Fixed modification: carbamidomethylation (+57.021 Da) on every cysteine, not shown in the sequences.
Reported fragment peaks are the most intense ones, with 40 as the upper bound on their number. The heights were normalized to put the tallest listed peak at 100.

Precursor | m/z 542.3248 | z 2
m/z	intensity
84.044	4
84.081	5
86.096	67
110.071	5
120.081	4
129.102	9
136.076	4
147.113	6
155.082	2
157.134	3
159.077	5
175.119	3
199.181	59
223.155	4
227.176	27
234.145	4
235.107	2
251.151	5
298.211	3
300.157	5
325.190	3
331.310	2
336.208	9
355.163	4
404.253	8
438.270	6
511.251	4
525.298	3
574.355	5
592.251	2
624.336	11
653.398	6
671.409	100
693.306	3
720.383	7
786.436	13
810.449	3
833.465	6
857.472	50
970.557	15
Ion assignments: y1 = 147.113, y2 = 234.145, y4 = 404.253, y6 = 574.355, y7 = 671.409, y7++ = 336.208, y8 = 786.436, y9 = 857.472, y10 = 970.557, b2 = 227.176, b3 = 298.211, y1-H2O = 129.102, y7-H2O = 653.398, a2 = 199.181, PG internal = 155.082, LAD internal = 300.157, PGLG internal = 325.190, PGLGI internal = 438.270, Imm-K-NH3 = 84.081, Imm-L/I = 86.096
First choice: ILADPGLGISK, 0.99
Calculated monoisotopic mass: 1082.6336 Da; Precursor mass error: +1.4 ppm; Intensity explained: 82%; Bonds covered: 8 of 10; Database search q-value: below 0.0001; Protein's organism: Toxoplasma gondii; Observed mass: 1082.635 Da; Order taken from the database: G6-L7, G8-I9

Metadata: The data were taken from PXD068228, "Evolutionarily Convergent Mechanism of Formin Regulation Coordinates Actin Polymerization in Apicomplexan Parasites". Organism(s): Toxoplasma gondii ME49. Sample details: strain: ME49; extract: in-gel tryptic digest. Digestion protease: trypsin. The experiment used Orbitrap Eclipse as its mass spectrometer.